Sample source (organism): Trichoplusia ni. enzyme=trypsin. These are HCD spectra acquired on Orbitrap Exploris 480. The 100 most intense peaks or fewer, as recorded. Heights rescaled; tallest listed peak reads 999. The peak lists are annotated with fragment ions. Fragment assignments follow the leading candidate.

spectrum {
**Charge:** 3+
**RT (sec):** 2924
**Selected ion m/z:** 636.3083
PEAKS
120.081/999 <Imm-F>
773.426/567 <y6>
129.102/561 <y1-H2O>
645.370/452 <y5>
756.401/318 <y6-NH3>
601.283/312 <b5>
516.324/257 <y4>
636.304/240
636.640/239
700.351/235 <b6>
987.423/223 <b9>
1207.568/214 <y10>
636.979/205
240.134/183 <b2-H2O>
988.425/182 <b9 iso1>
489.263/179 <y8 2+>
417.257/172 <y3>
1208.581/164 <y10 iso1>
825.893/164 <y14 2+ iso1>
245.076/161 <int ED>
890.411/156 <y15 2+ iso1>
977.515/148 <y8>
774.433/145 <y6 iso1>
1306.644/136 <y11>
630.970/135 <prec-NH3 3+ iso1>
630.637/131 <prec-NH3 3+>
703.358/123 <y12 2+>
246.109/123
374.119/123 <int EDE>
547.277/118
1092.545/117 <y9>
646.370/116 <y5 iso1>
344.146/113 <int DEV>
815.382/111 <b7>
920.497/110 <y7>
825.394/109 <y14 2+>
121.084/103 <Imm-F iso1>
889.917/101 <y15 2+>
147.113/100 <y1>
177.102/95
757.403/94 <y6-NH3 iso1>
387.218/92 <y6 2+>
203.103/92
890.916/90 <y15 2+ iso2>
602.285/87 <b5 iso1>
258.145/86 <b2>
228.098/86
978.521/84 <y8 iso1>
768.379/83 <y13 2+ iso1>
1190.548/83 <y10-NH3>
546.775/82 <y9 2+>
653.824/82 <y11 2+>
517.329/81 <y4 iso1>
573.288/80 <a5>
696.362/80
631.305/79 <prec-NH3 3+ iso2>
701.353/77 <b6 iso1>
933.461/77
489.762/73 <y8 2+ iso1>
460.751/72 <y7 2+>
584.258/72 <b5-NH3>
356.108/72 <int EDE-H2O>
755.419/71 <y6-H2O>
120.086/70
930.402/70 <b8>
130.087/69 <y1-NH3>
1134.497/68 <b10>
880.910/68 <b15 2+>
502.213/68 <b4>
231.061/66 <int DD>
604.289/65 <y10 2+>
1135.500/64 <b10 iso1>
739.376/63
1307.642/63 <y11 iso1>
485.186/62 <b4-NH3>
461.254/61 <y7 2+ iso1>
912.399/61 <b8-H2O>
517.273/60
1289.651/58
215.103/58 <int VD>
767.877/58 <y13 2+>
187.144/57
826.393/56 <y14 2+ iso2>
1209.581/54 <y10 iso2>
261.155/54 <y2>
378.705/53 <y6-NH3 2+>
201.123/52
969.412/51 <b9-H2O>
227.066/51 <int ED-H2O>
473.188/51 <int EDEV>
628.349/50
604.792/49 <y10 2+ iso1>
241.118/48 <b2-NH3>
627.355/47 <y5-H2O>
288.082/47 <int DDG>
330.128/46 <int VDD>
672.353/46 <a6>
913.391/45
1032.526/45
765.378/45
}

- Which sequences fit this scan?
  1. KEDEVVDDGFQEVRNK 0.99